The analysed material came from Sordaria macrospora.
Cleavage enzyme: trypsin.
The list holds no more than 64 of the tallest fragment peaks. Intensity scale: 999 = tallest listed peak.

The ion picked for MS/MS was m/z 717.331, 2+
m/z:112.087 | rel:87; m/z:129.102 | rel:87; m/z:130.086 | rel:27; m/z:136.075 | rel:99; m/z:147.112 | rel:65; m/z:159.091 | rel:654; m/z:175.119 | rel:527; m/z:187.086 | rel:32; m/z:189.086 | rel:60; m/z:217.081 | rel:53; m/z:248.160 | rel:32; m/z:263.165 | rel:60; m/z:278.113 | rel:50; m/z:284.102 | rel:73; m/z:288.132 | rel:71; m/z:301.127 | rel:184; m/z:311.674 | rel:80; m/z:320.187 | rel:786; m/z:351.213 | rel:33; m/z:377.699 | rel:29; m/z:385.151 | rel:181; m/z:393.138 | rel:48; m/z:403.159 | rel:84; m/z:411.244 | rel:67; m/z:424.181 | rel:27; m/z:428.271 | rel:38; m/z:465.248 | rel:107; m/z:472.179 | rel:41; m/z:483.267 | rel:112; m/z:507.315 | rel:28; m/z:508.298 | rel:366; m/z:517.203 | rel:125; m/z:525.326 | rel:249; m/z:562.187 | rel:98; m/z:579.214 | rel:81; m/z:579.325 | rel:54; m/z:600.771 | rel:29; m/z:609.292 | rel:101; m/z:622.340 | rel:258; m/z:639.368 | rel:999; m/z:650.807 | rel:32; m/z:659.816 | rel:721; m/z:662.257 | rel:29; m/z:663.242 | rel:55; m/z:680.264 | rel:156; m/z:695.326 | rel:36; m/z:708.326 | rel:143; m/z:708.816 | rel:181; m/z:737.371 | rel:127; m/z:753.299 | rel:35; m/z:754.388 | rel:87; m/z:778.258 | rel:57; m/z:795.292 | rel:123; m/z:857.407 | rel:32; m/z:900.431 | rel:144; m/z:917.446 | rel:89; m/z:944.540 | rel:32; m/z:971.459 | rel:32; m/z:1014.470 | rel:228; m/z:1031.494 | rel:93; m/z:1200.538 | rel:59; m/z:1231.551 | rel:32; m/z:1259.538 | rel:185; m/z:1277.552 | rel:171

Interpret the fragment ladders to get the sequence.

Converting the precursor at m/z 717.331 (2+) to neutral mass gives 1432.647 Da.

Take water plus a proton (19.018) as the start and read the y series from the C-terminus:
y1 175.119: +156.101 = R
y3 428.271: +253.152 = a gap that may be P + R (this step gives no order)
y4 525.326: +97.055 = P
y5 639.368: +114.042 = N
y6 754.388: +115.020 = D
y7 917.446: +163.058 = Y
y8 1031.494: +114.048 = N
Last y ion to MH+: 402.16 = residues left unassigned

With a proton (1.007) as the starting point, the b ladder from the N-terminus reads:
b2 217.081: +216.074 = a gap that may be D + T, or E + S (this step gives no order)
b3 403.159: +186.078 = W
b4 517.203: +114.044 = N
b5 680.264: +163.061 = Y
b6 795.292: +115.028 = D
b? 1259.538: +464.246 = residues left unassigned
Subtract the last b ion from the whole peptide (MH+, less water): 156.11 = R

These singly charged ions give only part of the sequence: <gap 216.074>WNYDNP<gap 253.152>R.

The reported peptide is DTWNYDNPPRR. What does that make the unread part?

216.074: DT, 216.075 by calculation
253.152: PR, 253.154 by calculation
Its calculated mass is 1432.648 Da, and the precursor gives 1432.647.

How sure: high
Peak assignments: y1 at 175.12, y3 at 428.27, y4 at 525.33, y5 at 639.37, y5 2+ at 320.19, y6 at 754.39, y6 2+ at 377.70, y7 at 917.45, y8 at 1031.49, y9 2+ at 609.29, y10 2+ at 659.82, b2 at 217.08, b3 at 403.16, b4 at 517.20, b5 at 680.26, b6 at 795.29, b10 at 1259.54, y3-NH3 at 411.24, y4-H2O at 507.32, y4-NH3 at 508.30, y5-NH3 at 622.34, y5-NH3 2+ at 311.67, y6-NH3 at 737.37, y7-NH3 at 900.43, y8-NH3 at 1014.47, y9-NH3 at 1200.54, y10-H2O 2+ at 650.81, b3-H2O at 385.15, b5-H2O at 662.26, b5-NH3 at 663.24, b6-NH3 at 778.26, a2 at 189.09, a10 at 1231.55, precursor-H2O 2+ at 708.33, precursor-NH3 2+ at 708.82, internal-NY at 278.11, internal-TW at 288.13, internal-WN at 301.13, internal-PPR at 351.21, internal-NYD at 393.14, internal-DNPP at 424.18, internal-WNYD at 579.21, imm. R-NH3 at 112.09, imm. Y at 136.08, imm. W at 159.09